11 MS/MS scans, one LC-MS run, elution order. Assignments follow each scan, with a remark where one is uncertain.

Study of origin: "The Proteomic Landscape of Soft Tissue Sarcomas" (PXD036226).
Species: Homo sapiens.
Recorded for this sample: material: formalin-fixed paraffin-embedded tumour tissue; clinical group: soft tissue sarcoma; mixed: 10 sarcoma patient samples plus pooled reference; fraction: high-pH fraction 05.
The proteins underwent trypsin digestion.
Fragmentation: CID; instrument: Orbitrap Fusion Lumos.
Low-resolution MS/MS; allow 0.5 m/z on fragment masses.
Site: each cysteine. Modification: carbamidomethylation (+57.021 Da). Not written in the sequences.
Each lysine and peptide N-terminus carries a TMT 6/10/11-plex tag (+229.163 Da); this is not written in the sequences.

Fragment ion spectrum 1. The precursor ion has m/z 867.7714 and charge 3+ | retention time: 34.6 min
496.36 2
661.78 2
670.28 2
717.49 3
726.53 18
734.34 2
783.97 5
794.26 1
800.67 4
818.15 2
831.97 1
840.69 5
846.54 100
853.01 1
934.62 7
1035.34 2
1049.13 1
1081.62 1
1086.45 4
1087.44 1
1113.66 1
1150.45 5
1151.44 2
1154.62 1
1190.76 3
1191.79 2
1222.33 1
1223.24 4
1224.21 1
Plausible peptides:
  M[Oxidation]QNDTAEN[Deamidated]ETTEKEEK	0.90
Assignments: {"y4^2": 496.36, "y8^2": 726.53, "y9^2": 783.97, "y12^2": 934.62, "b8": 1150.45, "b8 M+1": 1151.44}

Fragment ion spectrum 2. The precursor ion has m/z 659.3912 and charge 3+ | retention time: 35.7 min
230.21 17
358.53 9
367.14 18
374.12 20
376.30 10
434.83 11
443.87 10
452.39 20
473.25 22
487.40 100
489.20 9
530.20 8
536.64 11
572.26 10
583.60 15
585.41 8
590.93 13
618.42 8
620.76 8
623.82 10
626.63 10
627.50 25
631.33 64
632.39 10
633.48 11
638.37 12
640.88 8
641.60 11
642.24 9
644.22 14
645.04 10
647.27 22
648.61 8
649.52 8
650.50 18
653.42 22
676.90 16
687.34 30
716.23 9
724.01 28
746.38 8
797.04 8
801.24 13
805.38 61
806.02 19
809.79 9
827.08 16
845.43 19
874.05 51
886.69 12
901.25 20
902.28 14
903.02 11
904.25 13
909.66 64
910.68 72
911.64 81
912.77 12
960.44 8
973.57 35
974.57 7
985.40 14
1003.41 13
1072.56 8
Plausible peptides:
  HYEGSTVPE[Methyl]KK	0.85
  other	0.15
Assignments: {"b1": 367.14, "y1": 376.30, "b6-18^2": 443.87, "y4^2": 487.40, "b2": 530.20, "a3 or y7^2": 631.33, "p-18^3": 653.42, "b4": 716.23, "y9^2": 724.01, "b10^2": 801.24, "y10^2": 805.38, "b6": 904.25, "y4": 973.57, "y4 M+1": 974.57, "b7": 1003.41}

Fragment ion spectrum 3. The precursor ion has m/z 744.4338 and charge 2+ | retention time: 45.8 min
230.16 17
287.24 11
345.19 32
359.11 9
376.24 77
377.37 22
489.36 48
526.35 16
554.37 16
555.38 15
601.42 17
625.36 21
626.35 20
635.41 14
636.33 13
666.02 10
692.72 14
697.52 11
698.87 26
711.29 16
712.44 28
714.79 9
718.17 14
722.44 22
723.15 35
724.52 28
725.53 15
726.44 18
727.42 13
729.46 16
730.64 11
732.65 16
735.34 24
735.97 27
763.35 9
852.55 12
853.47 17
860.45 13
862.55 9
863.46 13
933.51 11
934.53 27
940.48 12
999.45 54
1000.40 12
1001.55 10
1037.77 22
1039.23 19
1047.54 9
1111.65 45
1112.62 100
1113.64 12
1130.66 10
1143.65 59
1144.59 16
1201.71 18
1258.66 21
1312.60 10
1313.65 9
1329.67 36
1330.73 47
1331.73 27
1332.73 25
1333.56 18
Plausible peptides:
  GPGLAVQ[Deamidated]SGDK	0.65
  other	0.35
Assignments: {"b1": 287.24, "y1": 376.24, "y1 M+1": 377.37, "a4": 526.35, "b4": 554.37, "y10^2": 601.42, "b5": 625.36, "y4": 635.41, "b6": 724.52, "b6 M+1": 725.53, "p-18^2": 735.34, "b7": 853.47, "y6": 863.46, "y7": 934.53, "b8": 940.48, "y8": 1047.54, "b10": 1112.62, "b10 M+1": 1113.64, "y10": 1201.71}

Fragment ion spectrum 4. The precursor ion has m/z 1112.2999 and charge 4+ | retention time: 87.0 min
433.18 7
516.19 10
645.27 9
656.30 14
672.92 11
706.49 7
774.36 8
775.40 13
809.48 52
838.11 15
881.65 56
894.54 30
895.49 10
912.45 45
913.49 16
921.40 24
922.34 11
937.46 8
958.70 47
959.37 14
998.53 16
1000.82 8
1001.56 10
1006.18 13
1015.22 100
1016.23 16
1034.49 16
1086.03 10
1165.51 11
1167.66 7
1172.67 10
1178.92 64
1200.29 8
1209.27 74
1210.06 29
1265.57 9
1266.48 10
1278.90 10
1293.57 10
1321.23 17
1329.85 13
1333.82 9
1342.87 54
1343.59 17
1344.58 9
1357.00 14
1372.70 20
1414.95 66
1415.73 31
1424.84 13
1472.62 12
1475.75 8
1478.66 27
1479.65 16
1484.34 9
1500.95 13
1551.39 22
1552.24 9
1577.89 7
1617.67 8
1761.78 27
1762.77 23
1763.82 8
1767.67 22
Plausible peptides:
  TPFVTHPGYDTGN[Deamidated]GIQLPGTSGQQPSVGQQMIFEEHGFR via the M+1 peak	0.75
  other	0.25
Assignments: {"y4": 516.19, "y5": 645.27, "b4-18": 656.30, "b10^2": 672.92, "y6": 774.36, "b5": 775.40, "b13^2": 809.48, "y15^2": 881.65, "b15^2": 894.54, "b6": 912.45, "b6 M+1": 913.49, "y7": 921.40, "y7 M+1": 922.34, "b16^2": 958.70, "y28^3": 1000.82, "b17^2": 1015.22, "y8": 1034.49, "y9": 1165.51, "y33^3": 1178.92, "y22-18^2": 1200.29, "y22^2": 1209.27, "y23^2": 1265.57, "b23^2": 1278.90, "y10": 1293.57, "y24^2": 1329.85, "b24-18^2": 1333.82, "b24^2": 1342.87, "y26^2": 1414.95, "y27^2": 1472.62, "y12": 1478.66, "y12 M+1": 1479.65, "b27^2": 1484.34, "y28^2": 1500.95, "y29^2": 1551.39, "y13": 1577.89, "b13": 1617.67, "y15": 1761.78, "y33^2": 1767.67}

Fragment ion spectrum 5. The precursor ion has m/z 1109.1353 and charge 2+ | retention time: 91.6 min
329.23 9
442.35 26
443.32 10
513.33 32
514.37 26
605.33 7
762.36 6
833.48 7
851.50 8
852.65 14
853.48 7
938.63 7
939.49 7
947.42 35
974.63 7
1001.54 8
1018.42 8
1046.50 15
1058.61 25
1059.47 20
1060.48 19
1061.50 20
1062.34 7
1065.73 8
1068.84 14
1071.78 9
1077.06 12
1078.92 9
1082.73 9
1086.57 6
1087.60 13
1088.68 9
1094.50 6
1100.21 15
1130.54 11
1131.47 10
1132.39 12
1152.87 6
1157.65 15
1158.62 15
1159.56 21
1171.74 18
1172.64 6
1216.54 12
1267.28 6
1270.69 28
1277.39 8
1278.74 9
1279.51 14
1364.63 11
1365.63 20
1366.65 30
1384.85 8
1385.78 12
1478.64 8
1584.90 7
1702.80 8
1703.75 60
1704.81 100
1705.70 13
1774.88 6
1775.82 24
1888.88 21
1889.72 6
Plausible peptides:
  QFGAQ[Deamidated]ANVIGPWIQTK	0.60
  Q[Deamidated]FGAQANVIGPWIQTK	0.30
Too few site-determining ions to place the modification firmly.
Assignments, taking the likeliest candidate: {"b5": 762.36, "b6": 833.48, "b7": 947.42, "y6": 1001.54, "a8": 1018.42, "b8": 1046.50, "y7": 1058.61, "y7 M+1": 1059.47, "p-18^2": 1100.21, "b9": 1159.56, "y8": 1171.74, "y8 M+1": 1172.64, "b10": 1216.54, "y9": 1270.69, "y10": 1384.85, "y12": 1584.90}

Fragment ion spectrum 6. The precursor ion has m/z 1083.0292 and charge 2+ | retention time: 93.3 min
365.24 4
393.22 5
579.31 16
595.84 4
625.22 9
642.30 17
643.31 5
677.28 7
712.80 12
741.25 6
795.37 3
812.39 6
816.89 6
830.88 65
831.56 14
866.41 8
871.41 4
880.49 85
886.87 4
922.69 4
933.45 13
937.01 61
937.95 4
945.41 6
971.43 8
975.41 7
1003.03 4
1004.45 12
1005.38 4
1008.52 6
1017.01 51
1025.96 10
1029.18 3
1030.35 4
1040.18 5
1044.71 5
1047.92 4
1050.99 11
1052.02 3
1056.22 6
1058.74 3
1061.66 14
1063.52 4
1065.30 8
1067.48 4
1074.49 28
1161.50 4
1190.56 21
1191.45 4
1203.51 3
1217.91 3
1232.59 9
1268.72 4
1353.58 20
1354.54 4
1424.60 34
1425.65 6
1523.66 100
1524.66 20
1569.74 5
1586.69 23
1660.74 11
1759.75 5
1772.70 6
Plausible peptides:
  YWPQEAGEYAVHVLCN	0.99
Assignments: {"a1": 365.24, "b1": 393.22, "b2": 579.31, "y5-17": 625.22, "y5": 642.30, "y5 M+1": 643.31, "y6": 741.25, "y7-17": 795.37, "y7": 812.39, "b12^2": 830.88, "b13^2": 880.49, "y15^2": 886.87, "b5": 933.45, "b14^2": 937.01, "y8": 975.41, "b6": 1004.45, "b6 M+1": 1005.38, "b15^2": 1017.01, "b7": 1061.66, "y10": 1161.50, "b8": 1190.56, "b8 M+1": 1191.45, "y11": 1232.59, "b9": 1353.58, "b9 M+1": 1354.54, "b10": 1424.60, "b10 M+1": 1425.65, "b11": 1523.66, "b11 M+1": 1524.66, "y14-17": 1569.74, "y14": 1586.69, "b12": 1660.74, "b13": 1759.75, "y15": 1772.70}

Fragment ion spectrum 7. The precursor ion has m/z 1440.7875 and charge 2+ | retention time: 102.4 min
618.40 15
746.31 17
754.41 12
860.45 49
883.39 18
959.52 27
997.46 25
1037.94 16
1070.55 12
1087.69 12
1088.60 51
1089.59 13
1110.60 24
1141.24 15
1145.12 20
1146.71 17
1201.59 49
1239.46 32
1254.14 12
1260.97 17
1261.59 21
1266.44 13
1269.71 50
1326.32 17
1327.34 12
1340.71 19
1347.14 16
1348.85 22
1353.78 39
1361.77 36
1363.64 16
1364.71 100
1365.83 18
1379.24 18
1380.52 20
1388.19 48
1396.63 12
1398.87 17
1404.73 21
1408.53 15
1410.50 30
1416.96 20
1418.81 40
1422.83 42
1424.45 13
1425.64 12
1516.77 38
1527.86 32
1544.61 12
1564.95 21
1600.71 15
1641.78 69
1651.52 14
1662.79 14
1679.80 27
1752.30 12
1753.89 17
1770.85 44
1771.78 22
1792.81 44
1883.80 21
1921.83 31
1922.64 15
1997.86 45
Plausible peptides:
  IPTVNENLENYYLEVNQLEK	0.99
Assignments: {"y3": 618.40, "y4": 746.31, "b5": 754.41, "y5": 860.45, "b6": 883.39, "y6": 959.52, "b7": 997.46, "y7-18": 1070.55, "y7": 1088.60, "y7 M+1": 1089.59, "b8": 1110.60, "y8": 1201.59, "b9": 1239.46, "y19^2": 1269.71, "b10": 1353.78, "y9": 1364.71, "y9 M+1": 1365.83, "b11": 1516.77, "y10": 1527.86, "y11": 1641.78, "b12-17": 1662.79, "b12": 1679.80, "y12-17": 1753.89, "y12": 1770.85, "y12 M+1": 1771.78, "b13": 1792.81, "y13": 1883.80, "b14": 1921.83, "b14 M+1": 1922.64, "y14": 1997.86}

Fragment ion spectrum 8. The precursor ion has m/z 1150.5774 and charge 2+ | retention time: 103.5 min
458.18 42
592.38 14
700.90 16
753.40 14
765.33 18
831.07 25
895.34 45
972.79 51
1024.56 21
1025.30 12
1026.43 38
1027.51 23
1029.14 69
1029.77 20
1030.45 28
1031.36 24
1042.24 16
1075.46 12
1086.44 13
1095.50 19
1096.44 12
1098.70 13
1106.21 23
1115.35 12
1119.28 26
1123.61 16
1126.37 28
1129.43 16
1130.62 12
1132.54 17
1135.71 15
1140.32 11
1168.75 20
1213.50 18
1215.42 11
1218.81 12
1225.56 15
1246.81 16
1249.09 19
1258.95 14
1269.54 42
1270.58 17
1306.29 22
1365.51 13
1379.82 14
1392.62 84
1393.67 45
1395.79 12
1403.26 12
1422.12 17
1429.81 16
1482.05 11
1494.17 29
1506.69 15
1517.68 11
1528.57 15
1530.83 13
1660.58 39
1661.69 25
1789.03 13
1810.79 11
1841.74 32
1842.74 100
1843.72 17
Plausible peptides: no reliable match

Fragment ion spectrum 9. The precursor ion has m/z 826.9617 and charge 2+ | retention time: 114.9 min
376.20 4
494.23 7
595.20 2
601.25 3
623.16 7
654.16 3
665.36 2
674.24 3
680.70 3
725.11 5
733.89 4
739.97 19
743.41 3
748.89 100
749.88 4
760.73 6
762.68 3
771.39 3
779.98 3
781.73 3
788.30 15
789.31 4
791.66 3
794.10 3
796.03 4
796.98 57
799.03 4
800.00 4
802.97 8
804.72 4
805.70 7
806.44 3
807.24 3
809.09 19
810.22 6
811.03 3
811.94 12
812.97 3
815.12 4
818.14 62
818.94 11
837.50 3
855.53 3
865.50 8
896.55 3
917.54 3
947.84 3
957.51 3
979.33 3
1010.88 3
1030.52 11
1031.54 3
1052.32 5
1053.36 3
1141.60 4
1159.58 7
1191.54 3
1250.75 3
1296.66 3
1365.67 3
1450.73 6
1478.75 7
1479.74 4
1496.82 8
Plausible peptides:
  LEELENLVSSLR and a sodium ion in place of a proton (+21.982 Da), position not fixed by the fragments	0.90
Assignments: {"b2": 494.23, "a3": 595.20, "b3": 623.16, "y7-17": 771.39, "y7": 788.30, "y7 M+1": 789.31, "p-18^2": 818.14, "a5": 837.50, "b5": 865.50, "y8": 917.54, "b6": 979.33, "y9": 1030.52, "y9 M+1": 1031.54, "y10-18": 1141.60, "y10": 1159.58, "b8": 1191.54, "b10": 1365.67, "a11": 1450.73, "b11": 1478.75, "b11 M+1": 1479.74}

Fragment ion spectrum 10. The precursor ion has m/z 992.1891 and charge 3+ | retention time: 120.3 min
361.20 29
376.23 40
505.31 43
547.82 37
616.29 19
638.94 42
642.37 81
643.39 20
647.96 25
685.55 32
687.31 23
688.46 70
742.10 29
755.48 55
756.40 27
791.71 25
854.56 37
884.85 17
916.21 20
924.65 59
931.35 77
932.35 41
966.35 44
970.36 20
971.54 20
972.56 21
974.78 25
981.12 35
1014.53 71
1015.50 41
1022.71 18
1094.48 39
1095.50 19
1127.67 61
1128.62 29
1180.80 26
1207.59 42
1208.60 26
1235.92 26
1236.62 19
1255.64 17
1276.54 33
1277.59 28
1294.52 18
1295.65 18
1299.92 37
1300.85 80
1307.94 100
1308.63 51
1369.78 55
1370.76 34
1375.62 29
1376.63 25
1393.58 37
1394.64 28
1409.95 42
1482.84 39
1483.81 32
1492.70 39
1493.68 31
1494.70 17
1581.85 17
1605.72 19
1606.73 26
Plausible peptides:
  MP[Oxidation]CAE[Dehydrated]DYLSVVLNQLCVLHEK	0.85
  other	0.15
Assignments: {"b1": 361.20, "y1": 376.23, "y2": 505.31, "b3-18": 616.29, "y3": 642.37, "y3 M+1": 643.39, "b9^2": 647.96, "y9^2": 685.55, "b4-18": 687.31, "b10-18^2": 688.46, "y10^2": 742.10, "y4": 755.48, "y4 M+1": 756.40, "y11^2": 791.71, "y5": 854.56, "y13^2": 884.85, "b14^2": 924.65, "b6": 931.35, "b6 M+1": 932.35, "b15^2": 981.12, "y6": 1014.53, "y6 M+1": 1015.50, "y15^2": 1022.71, "b7": 1094.48, "b7 M+1": 1095.50, "y7": 1127.67, "y7 M+1": 1128.62, "b8": 1207.59, "b8 M+1": 1208.60, "b19^2": 1235.92, "y8": 1255.64, "b9-18": 1276.54, "b9-18 M+1": 1277.59, "b9": 1294.52, "b9 M+1": 1295.65, "y20^2": 1307.94, "y9": 1369.78, "y9 M+1": 1370.76, "b10-18": 1375.62, "b10-18 M+1": 1376.63, "b10": 1393.58, "b10 M+1": 1394.64, "y10": 1482.84, "y10 M+1": 1483.81, "b11": 1492.70, "b11 M+1": 1493.68, "y11": 1581.85, "b12": 1605.72}

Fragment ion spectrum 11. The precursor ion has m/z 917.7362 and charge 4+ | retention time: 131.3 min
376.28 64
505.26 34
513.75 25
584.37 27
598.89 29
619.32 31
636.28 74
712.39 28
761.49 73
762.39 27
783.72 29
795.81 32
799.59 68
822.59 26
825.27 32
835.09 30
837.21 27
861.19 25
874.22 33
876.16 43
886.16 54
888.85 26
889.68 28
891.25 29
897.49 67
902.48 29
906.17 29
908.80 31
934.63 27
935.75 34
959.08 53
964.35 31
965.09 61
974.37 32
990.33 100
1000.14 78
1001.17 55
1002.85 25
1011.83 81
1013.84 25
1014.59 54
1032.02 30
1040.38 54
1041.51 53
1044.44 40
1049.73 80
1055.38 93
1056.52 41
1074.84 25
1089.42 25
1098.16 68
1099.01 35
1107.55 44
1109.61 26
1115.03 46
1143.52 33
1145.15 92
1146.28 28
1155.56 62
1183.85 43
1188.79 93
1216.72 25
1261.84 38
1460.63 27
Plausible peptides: unassigned